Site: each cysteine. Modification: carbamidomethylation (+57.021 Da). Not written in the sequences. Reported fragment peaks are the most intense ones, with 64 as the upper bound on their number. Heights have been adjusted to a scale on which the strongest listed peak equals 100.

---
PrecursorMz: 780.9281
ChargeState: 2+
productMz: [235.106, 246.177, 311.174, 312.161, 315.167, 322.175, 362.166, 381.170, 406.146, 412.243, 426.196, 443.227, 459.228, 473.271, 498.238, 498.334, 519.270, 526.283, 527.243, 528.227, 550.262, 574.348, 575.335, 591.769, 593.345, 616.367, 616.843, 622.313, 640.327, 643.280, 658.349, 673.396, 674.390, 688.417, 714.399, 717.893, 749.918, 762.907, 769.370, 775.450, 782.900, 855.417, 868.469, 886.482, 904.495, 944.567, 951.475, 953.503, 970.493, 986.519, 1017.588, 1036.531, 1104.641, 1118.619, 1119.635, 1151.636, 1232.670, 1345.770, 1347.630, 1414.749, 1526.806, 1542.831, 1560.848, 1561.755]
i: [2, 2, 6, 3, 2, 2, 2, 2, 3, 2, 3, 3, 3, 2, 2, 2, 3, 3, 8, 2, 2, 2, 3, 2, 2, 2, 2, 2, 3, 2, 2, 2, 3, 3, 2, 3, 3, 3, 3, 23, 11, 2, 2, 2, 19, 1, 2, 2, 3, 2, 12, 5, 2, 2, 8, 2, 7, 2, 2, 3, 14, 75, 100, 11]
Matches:
#1 QSINTIESLK(hib)DVK: 85%
Modifications: hydroxyisobutyrylation on K10; Theoretical neutral mass: 1559.8407 Da; Mass error: +0.6 ppm; Intensity explained: 53%; Bond coverage: 10 of 12; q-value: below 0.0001; Protein match: Exocyst complex component 3 (Exoc3, Q6KAR6); Protein positions: 98-110; Protein's organism: Mus musculus; Measured neutral mass: 1559.842 Da
Peak labels: y2 (246.177), b3-H2O (311.174), b3-NH3 (312.161), internal SIN (315.167), b4-NH3 (426.196), b4 (443.227), b5-NH3 (527.243), y4 (575.335), y10++ (616.843), b6-NH3 (640.327), b11++ (658.349), y11++ (673.396), y5 (688.417), b7-NH3 (769.370), y6 (775.450), b8-H2O (855.417), y7-H2O (886.482), y7 (904.495), b9 (986.519), y8 (1017.588), y9 (1118.619), y10 (1232.670), y11 (1345.770), b12 (1414.749), parent (1560.848)

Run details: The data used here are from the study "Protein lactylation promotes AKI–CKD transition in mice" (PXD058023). The sample was sourced from Mus musculus. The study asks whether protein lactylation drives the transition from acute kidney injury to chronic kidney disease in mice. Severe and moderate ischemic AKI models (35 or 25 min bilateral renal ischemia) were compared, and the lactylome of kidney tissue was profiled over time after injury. Conditions of this sample: material: kidney. Protease for the digest: trypsin. Instrument of acquisition: timsTOF Pro. Where isotope peaks gave a fragment's charge, it was converted to its singly charged m/z.